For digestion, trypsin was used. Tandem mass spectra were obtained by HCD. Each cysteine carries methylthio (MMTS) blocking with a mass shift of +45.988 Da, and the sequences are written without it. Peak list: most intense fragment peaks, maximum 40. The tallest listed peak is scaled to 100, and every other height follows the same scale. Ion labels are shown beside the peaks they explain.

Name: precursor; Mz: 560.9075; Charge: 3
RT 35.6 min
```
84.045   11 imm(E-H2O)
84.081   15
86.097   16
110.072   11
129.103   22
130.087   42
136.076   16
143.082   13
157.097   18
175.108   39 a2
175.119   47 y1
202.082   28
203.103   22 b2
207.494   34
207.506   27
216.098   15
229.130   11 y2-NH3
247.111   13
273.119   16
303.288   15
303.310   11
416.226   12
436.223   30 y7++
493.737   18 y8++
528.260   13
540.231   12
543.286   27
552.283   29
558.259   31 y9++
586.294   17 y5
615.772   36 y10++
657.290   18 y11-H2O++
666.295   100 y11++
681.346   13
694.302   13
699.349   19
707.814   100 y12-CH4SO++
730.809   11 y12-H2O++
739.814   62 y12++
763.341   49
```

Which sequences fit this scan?
  TTM(ox)TDEDREPENAR, probability 99%

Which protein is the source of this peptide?
AT-rich interactive domain-containing protein 3A (Arid3a, Q62431), residues 41 to 54.

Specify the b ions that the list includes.
b2.